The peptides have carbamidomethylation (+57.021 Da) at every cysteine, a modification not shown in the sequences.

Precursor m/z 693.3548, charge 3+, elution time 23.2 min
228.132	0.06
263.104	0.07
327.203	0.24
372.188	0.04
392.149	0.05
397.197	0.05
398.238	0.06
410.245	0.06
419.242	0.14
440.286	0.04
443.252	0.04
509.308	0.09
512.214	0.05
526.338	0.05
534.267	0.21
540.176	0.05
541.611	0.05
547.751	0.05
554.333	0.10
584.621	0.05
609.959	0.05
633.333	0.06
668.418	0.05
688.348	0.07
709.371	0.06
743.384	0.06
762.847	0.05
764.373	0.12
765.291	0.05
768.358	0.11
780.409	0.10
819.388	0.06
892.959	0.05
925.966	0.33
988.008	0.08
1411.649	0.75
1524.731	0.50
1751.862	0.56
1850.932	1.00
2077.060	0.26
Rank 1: NLVNLIGSKDEDFVDLMR
Certainty: 0.90
Mods: none | Theoretical neutral mass: 2077.0514 Da | Precursor error: -4.2 ppm | Explained intensity: 74% | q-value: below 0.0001 | Protein's organism: Saccharomyces cerevisiae | Precursor neutral mass: 2077.043 Da | Residues the ladder does not order: N1-L2, N4-L5, G7-D12, L16-R18
Fragment assignments:
228.132	0.06 [b2]
263.104	0.07 [int DF]
327.203	0.24 [b3]
372.188	0.04 [none]
392.149	0.05 [none]
397.197	0.05 [none]
398.238	0.06 [int NLIG]
410.245	0.06 [none]
419.242	0.14 [y3]
440.286	0.04 [int LVNL]
443.252	0.04 [none]
509.308	0.09 [none]
512.214	0.05 [none]
526.338	0.05 [none]
534.267	0.21 [y4]
540.176	0.05 [none]
541.611	0.05 [none]
547.751	0.05 [none]
554.333	0.10 [b5]
584.621	0.05 [y15^3+]
609.959	0.05 [none]
633.333	0.06 [y5]
668.418	0.05 [none]
688.348	0.07 [none]
709.371	0.06 [none]
743.384	0.06 [none]
762.847	0.05 [none]
764.373	0.12 [b14-17^2+]
765.291	0.05 [none]
768.358	0.11 [none]
780.409	0.10 [y6]
819.388	0.06 [none]
892.959	0.05 [none]
925.966	0.33 [y16^2+]
988.008	0.08 [none]
1411.649	0.75 [y12]
1524.731	0.50 [y13]
1751.862	0.56 [y15]
1850.932	1.00 [y16]
2077.060	0.26 [none]

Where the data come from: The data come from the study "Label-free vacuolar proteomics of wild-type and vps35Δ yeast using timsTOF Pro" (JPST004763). Origin (species): Saccharomyces cerevisiae. Experimental condition: strain: BY4741; material: isolated vacuoles; genotype: vps35 deletion; time: stationary phase. Enzymatic digestion was performed using trypsin. Instrument for these spectra: timsTOF Pro.